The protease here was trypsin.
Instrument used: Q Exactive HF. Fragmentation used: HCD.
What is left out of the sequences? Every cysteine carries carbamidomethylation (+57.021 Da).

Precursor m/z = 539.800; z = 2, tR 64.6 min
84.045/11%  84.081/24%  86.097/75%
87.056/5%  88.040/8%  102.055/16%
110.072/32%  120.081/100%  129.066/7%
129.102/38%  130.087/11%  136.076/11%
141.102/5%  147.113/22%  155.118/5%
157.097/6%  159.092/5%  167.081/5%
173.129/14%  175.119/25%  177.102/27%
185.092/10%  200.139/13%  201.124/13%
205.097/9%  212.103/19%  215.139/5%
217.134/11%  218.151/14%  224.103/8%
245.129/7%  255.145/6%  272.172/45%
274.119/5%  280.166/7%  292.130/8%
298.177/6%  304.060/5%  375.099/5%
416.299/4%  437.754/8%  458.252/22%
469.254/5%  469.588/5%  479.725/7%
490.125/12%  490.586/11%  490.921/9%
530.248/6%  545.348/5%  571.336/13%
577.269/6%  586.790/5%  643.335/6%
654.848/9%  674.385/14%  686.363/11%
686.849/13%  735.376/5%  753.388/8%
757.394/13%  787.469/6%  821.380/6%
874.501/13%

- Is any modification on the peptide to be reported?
  The answer is no.

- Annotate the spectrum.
  175.119  y1 +R
416.299  y3 +KL
674.385  y5 +EE
787.469  y6 +L
874.501  y7 +S
437.754  y7^2
205.097  b2 +GF
292.130  b3 +S
274.119  b3-18
177.102  a2
84.045  E-18 immonium
84.081  K-17 immonium
86.097  L/I immonium
102.055  E immonium
120.081  F immonium

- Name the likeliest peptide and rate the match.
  {"GFSLEEKLR": "almost certain"}

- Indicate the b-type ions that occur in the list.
  b2 and b3.

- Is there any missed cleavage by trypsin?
  Missed sites: 1, after K7.

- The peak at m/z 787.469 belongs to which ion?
  At m/z 787.469 the ion is y6, which denotes the last 6 residues (LEEKLR), charge 1+.

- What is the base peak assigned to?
  It is F immonium at m/z 120.081: the immonium ion of phenylalanine.